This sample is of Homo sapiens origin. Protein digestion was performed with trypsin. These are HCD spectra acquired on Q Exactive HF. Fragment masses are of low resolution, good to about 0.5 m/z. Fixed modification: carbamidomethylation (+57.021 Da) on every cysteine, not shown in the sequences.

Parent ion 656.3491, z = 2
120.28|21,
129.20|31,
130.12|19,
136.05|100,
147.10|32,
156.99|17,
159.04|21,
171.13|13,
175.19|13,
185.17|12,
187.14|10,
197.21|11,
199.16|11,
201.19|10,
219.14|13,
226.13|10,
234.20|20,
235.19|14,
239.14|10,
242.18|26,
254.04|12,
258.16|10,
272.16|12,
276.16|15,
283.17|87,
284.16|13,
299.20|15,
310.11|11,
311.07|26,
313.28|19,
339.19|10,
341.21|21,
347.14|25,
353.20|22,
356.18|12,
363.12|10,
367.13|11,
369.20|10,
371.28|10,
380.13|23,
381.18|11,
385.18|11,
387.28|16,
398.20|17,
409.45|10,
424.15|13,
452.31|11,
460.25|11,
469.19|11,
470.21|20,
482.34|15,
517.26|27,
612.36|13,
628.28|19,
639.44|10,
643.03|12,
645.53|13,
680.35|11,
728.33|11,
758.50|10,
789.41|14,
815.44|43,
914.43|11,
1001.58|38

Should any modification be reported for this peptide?
Modifications to report: none.

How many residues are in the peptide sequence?
Length: 12 residues.

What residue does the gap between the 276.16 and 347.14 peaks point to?
A gap of 70.98 fits alanine (A), residue mass 71.04.

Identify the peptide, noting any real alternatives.
YFSVGLQGIAEK (99%)

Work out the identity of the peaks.
129.20 -> y1-H2O | 147.10 -> y1 | 258.16 -> y2-H2O | 276.16 -> y2 | 283.17 -> a2 | 311.07 -> b2 | 347.14 -> y3 | 380.13 -> b3-H2O | 398.20 -> b3 | 460.25 -> y4 | 469.19 -> a4 | 517.26 -> y5 | 628.28 -> y6-NH3 | 758.50 -> y7 | 815.44 -> y8 | 914.43 -> y9 | 1001.58 -> y10

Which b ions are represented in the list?
b2 and b3.

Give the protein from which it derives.
Presequence protease, mitochondrial (PITRM1, Q5JRX3), residues 388 to 399.

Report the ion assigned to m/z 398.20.
The signal at m/z 398.20 is annotated b3: the first 3 residues (YFS), charge 1+.

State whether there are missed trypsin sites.
There are none.